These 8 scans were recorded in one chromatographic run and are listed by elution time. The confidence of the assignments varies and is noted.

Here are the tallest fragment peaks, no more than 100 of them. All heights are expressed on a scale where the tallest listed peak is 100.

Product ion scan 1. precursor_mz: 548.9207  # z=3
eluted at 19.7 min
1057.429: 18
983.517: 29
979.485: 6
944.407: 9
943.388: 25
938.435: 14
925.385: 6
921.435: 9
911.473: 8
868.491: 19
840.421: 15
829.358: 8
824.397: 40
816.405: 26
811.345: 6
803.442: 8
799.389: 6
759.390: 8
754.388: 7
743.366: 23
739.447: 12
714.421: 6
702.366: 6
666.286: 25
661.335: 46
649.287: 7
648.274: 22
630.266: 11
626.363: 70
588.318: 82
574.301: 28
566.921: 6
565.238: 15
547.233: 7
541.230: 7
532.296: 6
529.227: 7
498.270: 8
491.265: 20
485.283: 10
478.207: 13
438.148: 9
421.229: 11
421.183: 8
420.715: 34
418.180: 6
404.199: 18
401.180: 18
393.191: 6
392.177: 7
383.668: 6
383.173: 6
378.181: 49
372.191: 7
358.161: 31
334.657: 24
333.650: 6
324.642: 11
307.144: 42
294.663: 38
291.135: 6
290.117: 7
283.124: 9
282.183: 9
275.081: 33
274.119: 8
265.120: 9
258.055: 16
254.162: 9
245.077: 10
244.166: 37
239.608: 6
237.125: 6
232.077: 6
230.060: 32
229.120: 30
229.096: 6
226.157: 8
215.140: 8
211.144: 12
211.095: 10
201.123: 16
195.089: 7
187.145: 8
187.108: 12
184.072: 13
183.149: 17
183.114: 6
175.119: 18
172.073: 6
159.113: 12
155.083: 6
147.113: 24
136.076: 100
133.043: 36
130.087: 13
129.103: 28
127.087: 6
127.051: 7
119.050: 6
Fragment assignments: nothing assigned
Interpretation: none found
Part of the spectrum fits: C(cam)NYSGLC(cam)PK (2+, m/z 549.74): 147.113 (y1+) | 244.166 (y2+) | 275.081 (b2+) | 404.199 (y3+) | 438.148 (b3+) | 574.301 (y5+) | 661.335 (y6+) | 824.397 (y7+) | 938.435 (y8+)

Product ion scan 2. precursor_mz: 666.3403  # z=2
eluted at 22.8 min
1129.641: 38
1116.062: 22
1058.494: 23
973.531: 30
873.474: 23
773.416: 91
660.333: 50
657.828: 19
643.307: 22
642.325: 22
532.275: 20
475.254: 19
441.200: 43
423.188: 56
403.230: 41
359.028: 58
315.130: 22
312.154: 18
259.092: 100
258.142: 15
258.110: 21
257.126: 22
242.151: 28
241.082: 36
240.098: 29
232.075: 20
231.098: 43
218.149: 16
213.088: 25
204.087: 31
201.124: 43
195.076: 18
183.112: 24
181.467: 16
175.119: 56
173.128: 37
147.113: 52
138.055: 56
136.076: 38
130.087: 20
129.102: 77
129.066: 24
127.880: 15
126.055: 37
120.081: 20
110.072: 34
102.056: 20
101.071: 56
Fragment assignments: nothing assigned
Interpretation: not identified

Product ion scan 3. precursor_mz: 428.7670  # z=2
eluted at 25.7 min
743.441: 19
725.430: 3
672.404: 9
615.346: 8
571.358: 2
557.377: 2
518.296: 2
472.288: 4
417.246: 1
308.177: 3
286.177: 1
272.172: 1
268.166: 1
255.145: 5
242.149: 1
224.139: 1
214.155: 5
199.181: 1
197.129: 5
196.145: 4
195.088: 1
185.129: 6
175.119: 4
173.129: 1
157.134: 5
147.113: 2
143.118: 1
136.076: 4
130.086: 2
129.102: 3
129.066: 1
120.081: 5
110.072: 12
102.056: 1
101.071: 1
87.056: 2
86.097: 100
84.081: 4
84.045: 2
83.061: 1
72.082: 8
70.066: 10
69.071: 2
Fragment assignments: 175.119 (y1+ +R) | 417.246 (y3+ +IE) | 518.296 (y4+ +T) | 615.346 (y5+ +P) | 308.177 (y5++) | 70.066 (immonium P) | 84.045 (immonium E-H2O) | 84.081 (immonium K-NH3) | 86.097 (immonium L/I) | 102.056 (immonium E)
Interpretation: KIPTIER [0.40]

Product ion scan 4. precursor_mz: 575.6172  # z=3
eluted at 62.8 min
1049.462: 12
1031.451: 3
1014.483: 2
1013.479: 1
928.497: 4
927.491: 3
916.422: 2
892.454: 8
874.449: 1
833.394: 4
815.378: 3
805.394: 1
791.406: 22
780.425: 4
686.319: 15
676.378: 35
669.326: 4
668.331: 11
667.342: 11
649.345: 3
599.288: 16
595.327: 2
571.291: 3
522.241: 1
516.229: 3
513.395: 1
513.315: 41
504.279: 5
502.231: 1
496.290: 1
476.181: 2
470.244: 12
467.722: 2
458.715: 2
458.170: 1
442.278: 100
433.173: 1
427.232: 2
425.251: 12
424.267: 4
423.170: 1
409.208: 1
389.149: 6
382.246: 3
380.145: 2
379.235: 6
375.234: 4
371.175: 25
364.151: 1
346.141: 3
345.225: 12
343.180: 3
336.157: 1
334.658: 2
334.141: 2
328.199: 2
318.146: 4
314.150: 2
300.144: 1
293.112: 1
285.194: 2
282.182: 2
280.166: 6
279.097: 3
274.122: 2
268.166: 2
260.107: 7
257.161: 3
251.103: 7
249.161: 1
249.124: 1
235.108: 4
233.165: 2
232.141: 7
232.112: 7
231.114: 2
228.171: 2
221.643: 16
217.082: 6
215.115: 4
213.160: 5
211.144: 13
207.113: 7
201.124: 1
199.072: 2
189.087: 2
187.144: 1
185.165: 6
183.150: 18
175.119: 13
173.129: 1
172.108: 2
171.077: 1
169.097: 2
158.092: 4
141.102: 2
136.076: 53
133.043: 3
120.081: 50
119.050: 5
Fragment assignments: nothing assigned
Interpretation: unassigned
Part of the spectrum fits: VLAQGIHFSASNAAFLYETVR (4+, m/z 574.31): 175.119 (y1+) | 213.160 (b2+) | 375.234 (y3+) | 504.279 (y4+) | 667.342 (y5+) | 780.425 (y6+) | 927.491 (y7+)

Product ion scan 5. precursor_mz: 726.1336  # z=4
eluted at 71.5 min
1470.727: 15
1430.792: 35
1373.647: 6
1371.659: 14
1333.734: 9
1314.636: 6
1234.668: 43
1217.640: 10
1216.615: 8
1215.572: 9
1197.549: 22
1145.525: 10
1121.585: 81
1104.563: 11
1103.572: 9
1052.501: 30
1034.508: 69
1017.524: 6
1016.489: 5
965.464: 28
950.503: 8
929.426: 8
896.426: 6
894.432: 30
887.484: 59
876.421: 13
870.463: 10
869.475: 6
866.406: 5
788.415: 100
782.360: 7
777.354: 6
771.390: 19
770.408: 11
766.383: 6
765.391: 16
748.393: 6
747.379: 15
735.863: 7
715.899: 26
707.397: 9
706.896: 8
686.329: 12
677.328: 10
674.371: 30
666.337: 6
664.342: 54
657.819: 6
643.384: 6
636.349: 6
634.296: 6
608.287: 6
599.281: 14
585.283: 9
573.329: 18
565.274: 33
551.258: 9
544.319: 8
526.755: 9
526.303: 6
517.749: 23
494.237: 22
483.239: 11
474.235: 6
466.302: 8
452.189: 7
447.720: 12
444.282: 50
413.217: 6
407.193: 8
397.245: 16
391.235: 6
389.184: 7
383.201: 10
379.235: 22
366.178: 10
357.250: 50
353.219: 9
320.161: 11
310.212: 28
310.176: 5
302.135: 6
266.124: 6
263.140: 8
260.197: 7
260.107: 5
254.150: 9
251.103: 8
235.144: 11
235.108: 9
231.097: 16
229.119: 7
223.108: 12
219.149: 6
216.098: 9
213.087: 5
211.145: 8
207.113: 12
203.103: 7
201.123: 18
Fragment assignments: nothing assigned
Interpretation: unidentified
Part of the spectrum fits: IDHQAVTEASYVGVPVISFVNTESPLK (4+, m/z 725.88): 229.119 (b2+) | 260.197 (y2+) | 357.250 (y3+) | 366.178 (b3+) | 444.282 (y4+) | 494.237 (b4+) | 565.274 (b5+) | 573.329 (y5+) | 664.342 (b6+) | 674.371 (y6+) | 765.391 (b7+) | 788.415 (y7+) | 887.484 (y8+) | 894.432 (b8+) | 965.464 (b9+) | 1052.501 (b10+) | 1121.585 (y10+) | 1215.572 (b11+) | 1234.668 (y11+) | 1314.636 (b12+) | 1333.734 (y12+) | 1371.659 (b13+) | 1430.792 (y13+) | 1470.727 (b14+)

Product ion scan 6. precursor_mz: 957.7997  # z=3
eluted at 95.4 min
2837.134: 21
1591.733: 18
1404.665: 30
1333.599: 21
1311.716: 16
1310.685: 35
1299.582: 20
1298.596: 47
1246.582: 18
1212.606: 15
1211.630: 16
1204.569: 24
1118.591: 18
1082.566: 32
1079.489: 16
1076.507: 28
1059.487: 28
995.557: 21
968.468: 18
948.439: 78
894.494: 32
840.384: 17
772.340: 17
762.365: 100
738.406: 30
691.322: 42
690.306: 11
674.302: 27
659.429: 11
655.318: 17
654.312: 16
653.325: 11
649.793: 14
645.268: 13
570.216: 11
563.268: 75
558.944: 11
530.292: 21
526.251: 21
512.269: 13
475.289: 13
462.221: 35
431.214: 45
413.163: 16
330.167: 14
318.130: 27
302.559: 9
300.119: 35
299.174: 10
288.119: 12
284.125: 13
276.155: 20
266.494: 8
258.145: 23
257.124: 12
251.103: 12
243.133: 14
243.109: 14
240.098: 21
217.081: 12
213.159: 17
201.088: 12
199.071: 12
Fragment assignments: nothing assigned
Interpretation: none found

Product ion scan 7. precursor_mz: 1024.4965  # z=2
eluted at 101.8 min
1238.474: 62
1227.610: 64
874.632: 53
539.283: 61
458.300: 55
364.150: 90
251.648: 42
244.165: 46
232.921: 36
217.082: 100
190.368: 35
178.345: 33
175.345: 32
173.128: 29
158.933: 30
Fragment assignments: 539.283 (y5+) | 1227.610 (y11+) | 217.082 (b2+ +TD) | 364.150 (b3+ +F)
Interpretation: TDFLSEQFVDDIVSSFAK [0.60]

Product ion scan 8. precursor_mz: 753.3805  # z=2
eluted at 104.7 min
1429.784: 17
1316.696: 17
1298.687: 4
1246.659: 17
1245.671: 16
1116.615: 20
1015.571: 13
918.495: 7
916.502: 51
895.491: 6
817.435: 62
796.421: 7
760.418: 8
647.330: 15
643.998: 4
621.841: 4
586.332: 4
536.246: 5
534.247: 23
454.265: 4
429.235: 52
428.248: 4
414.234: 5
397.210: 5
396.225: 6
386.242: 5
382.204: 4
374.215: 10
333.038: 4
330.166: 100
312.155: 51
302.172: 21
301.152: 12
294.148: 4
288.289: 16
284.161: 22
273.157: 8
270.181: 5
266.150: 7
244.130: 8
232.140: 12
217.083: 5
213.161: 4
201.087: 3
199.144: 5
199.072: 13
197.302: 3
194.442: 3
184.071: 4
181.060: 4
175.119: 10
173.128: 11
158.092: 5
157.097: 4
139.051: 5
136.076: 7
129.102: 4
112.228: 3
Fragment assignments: nothing assigned
Interpretation: no peptide assigned

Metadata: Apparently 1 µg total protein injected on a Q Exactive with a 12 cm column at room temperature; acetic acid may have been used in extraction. The peptides come from proteins digested with trypsin. Note that fragmentation was by HCD.